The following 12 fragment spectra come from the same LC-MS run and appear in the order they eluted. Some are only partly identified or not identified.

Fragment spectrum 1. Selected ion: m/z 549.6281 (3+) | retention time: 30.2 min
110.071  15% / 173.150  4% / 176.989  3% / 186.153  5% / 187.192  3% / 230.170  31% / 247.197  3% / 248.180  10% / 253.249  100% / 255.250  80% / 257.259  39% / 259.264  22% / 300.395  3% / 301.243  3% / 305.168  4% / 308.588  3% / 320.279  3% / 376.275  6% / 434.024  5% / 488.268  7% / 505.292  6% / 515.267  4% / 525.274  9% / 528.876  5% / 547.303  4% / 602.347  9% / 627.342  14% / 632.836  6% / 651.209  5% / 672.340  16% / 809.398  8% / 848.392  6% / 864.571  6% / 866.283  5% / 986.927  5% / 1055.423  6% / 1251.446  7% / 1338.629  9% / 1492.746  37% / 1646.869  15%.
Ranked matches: {"[+229.1629]-NGSRPPHFC[+45.9877]K[+229.1629]": "highly likely, 90%"}
Assignments: 376.275 = y(1), 525.274 = y(2), 672.340 = y(3), 809.398 = y(4), 488.268 = b(3), 627.342 = b(4)-NH3, 1646.869 = parent, 110.071 = imm. H, 230.170 = whole tag

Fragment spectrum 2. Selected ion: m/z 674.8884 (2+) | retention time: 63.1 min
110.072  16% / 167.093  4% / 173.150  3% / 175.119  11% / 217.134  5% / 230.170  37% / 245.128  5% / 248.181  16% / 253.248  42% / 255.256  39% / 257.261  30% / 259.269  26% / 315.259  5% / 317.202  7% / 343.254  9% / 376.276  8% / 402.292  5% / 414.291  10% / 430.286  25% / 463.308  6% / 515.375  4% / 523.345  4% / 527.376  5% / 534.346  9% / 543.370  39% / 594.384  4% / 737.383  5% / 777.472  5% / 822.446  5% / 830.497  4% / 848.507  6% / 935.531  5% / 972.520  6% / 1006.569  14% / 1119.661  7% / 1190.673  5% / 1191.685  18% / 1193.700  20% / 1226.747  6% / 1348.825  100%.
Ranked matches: {"(tmt)-FSWSPVGAIR": "more likely than not, 75%", "anything else": "less likely, 25%"}
Assignments: 175.119 = y(1), 972.520 = y(9), 737.383 = b(4), 230.170 = whole tag

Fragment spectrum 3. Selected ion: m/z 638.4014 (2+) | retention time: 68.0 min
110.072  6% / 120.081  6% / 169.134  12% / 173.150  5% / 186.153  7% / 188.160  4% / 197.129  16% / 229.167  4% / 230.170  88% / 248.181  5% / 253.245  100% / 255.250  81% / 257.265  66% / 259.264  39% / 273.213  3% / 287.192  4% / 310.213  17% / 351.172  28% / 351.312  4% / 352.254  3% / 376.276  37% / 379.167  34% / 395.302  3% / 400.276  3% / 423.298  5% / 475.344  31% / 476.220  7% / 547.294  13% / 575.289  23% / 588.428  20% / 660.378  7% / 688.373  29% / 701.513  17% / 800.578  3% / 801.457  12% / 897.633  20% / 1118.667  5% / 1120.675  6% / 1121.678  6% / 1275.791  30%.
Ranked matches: {"[+229.1629]-C[+45.9877]PVLIVK[+229.1629]": "highly likely, 90%"}
Assignments: 376.276 = y(1), 475.344 = y(2), 588.428 = y(3), 701.513 = y(4), 800.578 = y(5), 897.633 = y(6), 379.167 = b(1), 476.220 = b(2), 575.289 = b(3), 688.373 = b(4), 801.457 = b(5), 351.172 = a(1), 547.294 = a(3), 660.378 = a(4), 1275.791 = parent, 310.213 = int. PVL, 423.298 = int. PVLI, 230.170 = whole tag

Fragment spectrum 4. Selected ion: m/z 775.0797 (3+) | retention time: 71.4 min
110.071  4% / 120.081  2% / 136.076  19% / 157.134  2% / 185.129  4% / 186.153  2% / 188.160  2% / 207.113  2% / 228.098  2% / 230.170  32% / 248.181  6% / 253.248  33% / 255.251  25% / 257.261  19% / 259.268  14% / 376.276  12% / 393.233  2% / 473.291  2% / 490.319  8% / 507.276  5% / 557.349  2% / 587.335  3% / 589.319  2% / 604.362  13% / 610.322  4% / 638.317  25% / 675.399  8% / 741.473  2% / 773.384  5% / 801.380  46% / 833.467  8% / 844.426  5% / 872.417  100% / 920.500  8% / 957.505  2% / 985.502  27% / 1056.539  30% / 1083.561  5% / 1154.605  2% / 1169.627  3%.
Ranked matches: {"(tmt)-YGGMYALALAYSGTANNK(tmt)": "almost certain, 99%"}
Mods: a TMT 6/10/11-plex tag on the N-terminus and a TMT 6/10/11-plex tag on K18 | Calculated monoisotopic mass: 2322.2084 Da
Assignments: 376.276 = y(1), 490.319 = y(2), 604.362 = y(3), 675.399 = y(4), 833.467 = y(6), 920.500 = y(7), 1083.561 = y(8), 1154.605 = y(9), 393.233 = b(1), 507.276 = b(3), 638.317 = b(4), 801.380 = b(5), 872.417 = b(6), 985.502 = b(7), 1056.539 = b(8), 1169.627 = b(9), 473.291 = y(2)-NH3, 587.335 = y(3)-NH3, 610.322 = a(4), 773.384 = a(5), 844.426 = a(6), 957.505 = a(7), 157.134 = int. AL-CO, 185.129 = int. AL, 136.076 = imm. Y, 230.170 = whole tag

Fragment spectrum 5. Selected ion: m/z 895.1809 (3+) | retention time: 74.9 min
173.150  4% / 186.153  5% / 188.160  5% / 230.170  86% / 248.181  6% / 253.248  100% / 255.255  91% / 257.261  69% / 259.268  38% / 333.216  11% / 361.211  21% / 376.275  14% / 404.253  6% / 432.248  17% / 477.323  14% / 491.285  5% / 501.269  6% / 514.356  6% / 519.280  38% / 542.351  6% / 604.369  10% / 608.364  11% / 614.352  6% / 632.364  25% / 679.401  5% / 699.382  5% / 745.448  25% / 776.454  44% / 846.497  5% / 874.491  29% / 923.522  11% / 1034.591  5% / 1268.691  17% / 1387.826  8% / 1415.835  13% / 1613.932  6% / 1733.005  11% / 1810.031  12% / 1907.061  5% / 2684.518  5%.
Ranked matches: {"(tmt)-MASILEPSK(tmt)PTFFPAMTK(tmt)": "almost certain, 99%"}
Mods: a TMT 6/10/11-plex tag on the N-terminus, a TMT 6/10/11-plex tag on K9 and a TMT 6/10/11-plex tag on K18 | Calculated monoisotopic mass: 2682.5097 Da
Assignments: 376.275 = y(1), 477.323 = y(2), 608.364 = y(3), 679.401 = y(4), 776.454 = y(5), 923.522 = y(6), 1268.691 = y(9), 1810.031 = y(12), 361.211 = b(1), 432.248 = b(2), 519.280 = b(3), 632.364 = b(4), 745.448 = b(5), 874.491 = b(6), 1415.835 = b(9), 1613.932 = b(11), 501.269 = b(3)-H2O, 614.352 = b(4)-H2O, 333.216 = a(1), 404.253 = a(2), 491.285 = a(3), 604.369 = a(4), 846.497 = a(6), 542.351 = int. PSK(tmt), 230.170 = whole tag

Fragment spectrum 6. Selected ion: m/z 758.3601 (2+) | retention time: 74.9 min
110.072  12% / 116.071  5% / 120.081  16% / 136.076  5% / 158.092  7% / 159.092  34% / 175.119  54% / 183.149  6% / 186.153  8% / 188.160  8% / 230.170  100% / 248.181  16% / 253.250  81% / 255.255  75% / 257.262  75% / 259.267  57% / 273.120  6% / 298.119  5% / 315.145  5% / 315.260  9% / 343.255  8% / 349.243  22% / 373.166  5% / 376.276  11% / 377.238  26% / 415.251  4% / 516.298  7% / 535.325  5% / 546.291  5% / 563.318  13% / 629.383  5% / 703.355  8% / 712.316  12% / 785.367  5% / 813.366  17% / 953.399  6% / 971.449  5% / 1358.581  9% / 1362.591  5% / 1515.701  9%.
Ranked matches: {"[+229.1629]-FWC[+45.9877]TWQVDR": "highly likely, 90%"}
Assignments: 175.119 = y(1), 703.355 = y(5), 953.399 = y(7), 377.238 = b(1), 563.318 = b(2), 712.316 = b(3), 813.366 = b(4), 158.092 = y(1)-NH3, 273.120 = y(2)-NH3, 349.243 = a(1), 535.325 = a(2), 785.367 = a(4), 1515.701 = parent, 120.081 = imm. F, 159.092 = imm. W, 230.170 = whole tag

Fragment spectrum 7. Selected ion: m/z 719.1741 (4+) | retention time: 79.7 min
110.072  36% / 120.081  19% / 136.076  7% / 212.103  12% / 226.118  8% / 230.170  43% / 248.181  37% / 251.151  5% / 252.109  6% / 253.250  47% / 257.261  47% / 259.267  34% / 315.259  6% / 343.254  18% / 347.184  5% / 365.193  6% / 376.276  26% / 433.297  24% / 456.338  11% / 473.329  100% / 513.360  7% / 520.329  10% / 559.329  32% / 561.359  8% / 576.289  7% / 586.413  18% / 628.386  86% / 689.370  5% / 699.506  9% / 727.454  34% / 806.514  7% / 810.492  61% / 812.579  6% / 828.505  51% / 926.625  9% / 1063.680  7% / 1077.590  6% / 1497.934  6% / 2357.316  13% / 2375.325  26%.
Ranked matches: {"(tmt)-LLGDVTIANGGVM(ox)PNIHNLLLPK(tmt)": "almost certain, 99%"}
Mods: a TMT 6/10/11-plex tag on the N-terminus, oxidation on M13 and a TMT 6/10/11-plex tag on K23 | Calculated monoisotopic mass: 2872.6614 Da
Assignments: 376.276 = y(1), 473.329 = y(2), 586.413 = y(3), 812.579 = y(5), 926.625 = y(6), 1063.680 = y(7), 343.254 = b(1), 456.338 = b(2), 513.360 = b(3), 628.386 = b(4), 727.454 = b(5), 828.505 = b(6), 810.492 = b(6)-H2O, 315.259 = a(1), 212.103 = int. PN, 251.151 = int. IH, 252.109 = int. HN, 365.193 = int. NIH, 576.289 = int. PNIHN, 689.370 = int. PNIHNL, 110.072 = imm. H, 230.170 = whole tag

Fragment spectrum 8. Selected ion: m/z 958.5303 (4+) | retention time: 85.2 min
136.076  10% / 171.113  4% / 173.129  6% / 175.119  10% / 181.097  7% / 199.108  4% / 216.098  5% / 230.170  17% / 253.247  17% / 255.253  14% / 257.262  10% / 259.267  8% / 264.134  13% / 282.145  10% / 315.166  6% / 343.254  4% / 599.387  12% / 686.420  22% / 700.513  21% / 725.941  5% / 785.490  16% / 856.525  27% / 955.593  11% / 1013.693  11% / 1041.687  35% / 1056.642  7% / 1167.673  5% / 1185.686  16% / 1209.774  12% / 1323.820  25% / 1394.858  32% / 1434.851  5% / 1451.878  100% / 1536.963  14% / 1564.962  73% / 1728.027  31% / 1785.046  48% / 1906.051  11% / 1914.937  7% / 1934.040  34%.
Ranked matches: {"[+229.1629]-LK[+229.1629]PPFPANAGLYGC[+45.9877]PTTVTNVETVAVSPTILR": "highly likely, 90%"}
Assignments: 175.119 = y(1), 599.387 = y(5), 686.420 = y(6), 785.490 = y(7), 856.525 = y(8), 955.593 = y(9), 1056.642 = y(10), 1185.686 = y(11), 343.254 = b(1), 700.513 = b(2), 1041.687 = b(5), 1209.774 = b(7), 1323.820 = b(8), 1394.858 = b(9), 1451.878 = b(10), 1564.962 = b(11), 1728.027 = b(12), 1785.046 = b(13), 1934.040 = b(14), 1167.673 = y(11)-H2O, 1434.851 = b(10)-NH3, 1013.693 = a(5), 1536.963 = a(11), 1906.051 = a(14), 171.113 = int. GL, 181.097 = int. PT-H2O, 199.108 = int. PT, 216.098 = int. TN, 315.166 = int. VTN, 136.076 = imm. Y, 230.170 = whole tag

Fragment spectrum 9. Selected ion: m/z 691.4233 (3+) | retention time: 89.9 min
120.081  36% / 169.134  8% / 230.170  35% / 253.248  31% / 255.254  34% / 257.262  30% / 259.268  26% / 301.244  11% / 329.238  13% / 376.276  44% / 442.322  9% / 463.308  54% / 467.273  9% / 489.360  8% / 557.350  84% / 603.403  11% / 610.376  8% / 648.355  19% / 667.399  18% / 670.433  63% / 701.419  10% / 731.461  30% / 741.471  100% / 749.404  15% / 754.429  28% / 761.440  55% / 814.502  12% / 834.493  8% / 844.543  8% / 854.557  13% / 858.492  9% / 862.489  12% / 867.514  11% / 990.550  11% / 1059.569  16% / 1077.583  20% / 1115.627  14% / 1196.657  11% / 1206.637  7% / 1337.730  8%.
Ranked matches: {"(tmt)-DVGFLPISGLIGANLK(tmt)": "almost certain, 98%"}
Mods: a TMT 6/10/11-plex tag on the N-terminus and a TMT 6/10/11-plex tag on K16 | Calculated monoisotopic mass: 2071.2447 Da
Assignments: 376.276 = y(1), 489.360 = y(2), 603.403 = y(3), 731.461 = y(5), 844.543 = y(6), 648.355 = b(4), 761.440 = b(5), 858.492 = b(6), 1115.627 = b(9), 120.081 = imm. F, 230.170 = whole tag

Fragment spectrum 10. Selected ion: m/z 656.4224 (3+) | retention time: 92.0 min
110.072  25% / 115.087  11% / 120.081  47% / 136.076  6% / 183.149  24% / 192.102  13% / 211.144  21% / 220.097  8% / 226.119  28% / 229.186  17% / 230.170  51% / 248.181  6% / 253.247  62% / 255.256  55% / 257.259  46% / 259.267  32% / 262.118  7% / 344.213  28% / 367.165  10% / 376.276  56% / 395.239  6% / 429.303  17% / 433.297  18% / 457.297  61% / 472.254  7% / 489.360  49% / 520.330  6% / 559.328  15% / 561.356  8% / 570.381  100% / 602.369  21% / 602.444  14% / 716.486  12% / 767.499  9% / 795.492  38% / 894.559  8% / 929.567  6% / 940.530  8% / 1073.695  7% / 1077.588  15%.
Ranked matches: {"(tmt)-NIIPQVPLFNILK(tmt)": "almost certain, 99%"}
Mods: a TMT 6/10/11-plex tag on the N-terminus and a TMT 6/10/11-plex tag on K13 | Calculated monoisotopic mass: 1966.2385 Da
Assignments: 376.276 = y(1), 489.360 = y(2), 602.444 = y(3), 716.486 = y(4), 1073.695 = y(7), 344.213 = b(1), 457.297 = b(2), 570.381 = b(3), 795.492 = b(5), 894.559 = b(6), 429.303 = a(2), 767.499 = a(5), 183.149 = int. IP-CO, 211.144 = int. IP, 226.119 = int. PQ, 262.118 = int. FN, 472.254 = int. PLFN, 120.081 = imm. F, 230.170 = whole tag

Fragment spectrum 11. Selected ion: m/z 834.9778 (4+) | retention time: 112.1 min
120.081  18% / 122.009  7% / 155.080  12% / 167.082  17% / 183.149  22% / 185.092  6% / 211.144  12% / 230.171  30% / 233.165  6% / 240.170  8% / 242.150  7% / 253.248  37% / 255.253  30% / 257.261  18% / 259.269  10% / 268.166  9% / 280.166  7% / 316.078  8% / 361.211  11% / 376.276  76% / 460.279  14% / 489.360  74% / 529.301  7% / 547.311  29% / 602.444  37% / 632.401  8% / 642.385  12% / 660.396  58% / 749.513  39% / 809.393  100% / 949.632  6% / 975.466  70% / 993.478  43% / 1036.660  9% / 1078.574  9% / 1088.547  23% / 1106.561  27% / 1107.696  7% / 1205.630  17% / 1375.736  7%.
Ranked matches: {"[+229.1629]-MVSIC[+45.9877]PSLVLGPILQSTTNASSLFLIK[+229.1629]": "highly likely, 90%"}
Assignments: 376.276 = y(1), 489.360 = y(2), 602.444 = y(3), 749.513 = y(4), 949.632 = y(6), 1036.660 = y(7), 1107.696 = y(8), 361.211 = b(1), 460.279 = b(2), 547.311 = b(3), 660.396 = b(4), 809.393 = b(5), 993.478 = b(7), 1106.561 = b(8), 1205.630 = b(9), 1375.736 = b(11), 529.301 = b(3)-H2O, 642.385 = b(4)-H2O, 975.466 = b(7)-H2O, 1088.547 = b(8)-H2O, 632.401 = a(4), 1078.574 = a(8), 155.080 = int. GP, 167.082 = int. PS-H2O, 183.149 = int. PI-CO, 185.092 = int. PS, 211.144 = int. PI, 242.150 = int. LQ, 268.166 = int. LGP, 120.081 = imm. F, 230.171 = whole tag

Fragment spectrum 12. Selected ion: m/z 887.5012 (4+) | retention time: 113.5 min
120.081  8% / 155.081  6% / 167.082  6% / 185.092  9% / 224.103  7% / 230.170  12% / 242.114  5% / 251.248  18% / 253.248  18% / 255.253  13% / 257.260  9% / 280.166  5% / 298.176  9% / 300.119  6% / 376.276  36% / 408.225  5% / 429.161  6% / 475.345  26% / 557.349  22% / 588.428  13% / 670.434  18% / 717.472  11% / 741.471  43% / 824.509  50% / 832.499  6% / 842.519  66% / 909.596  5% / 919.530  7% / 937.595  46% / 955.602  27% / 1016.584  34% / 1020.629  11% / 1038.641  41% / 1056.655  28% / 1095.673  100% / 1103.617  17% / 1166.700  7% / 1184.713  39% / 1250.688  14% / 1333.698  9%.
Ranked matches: {"[+229.1629]-IVDLATLTGAC[+45.9877]VVALGPSIAGVFSPSDELVK[+229.1629]": "highly likely, 90%"}
Assignments: 376.276 = y(1), 475.345 = y(2), 588.428 = y(3), 717.472 = y(4), 832.499 = y(5), 919.530 = y(6), 1016.584 = y(7), 1103.617 = y(8), 1250.688 = y(9), 557.349 = b(3), 670.434 = b(4), 741.471 = b(5), 842.519 = b(6), 955.602 = b(7), 1056.655 = b(8), 1184.713 = b(10), 1333.698 = b(11), 824.509 = b(6)-H2O, 937.595 = b(7)-H2O, 1038.641 = b(8)-H2O, 1166.700 = b(10)-H2O, 155.081 = int. GP, 167.082 = int. PS-H2O, 185.092 = int. PS, 224.103 = int. GPS-H2O, 242.114 = int. GPS, 280.166 = int. PSI-H2O, 298.176 = int. PSI, 300.119 = int. PSD, 429.161 = int. PSDE, 120.081 = imm. F, 230.170 = whole tag

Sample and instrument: Biological source: Lathyrus oleraceus subsp. oleraceus. Experimental condition: material: seed protein isolate. The sample was digested using trypsin. The instrument was Q Exactive.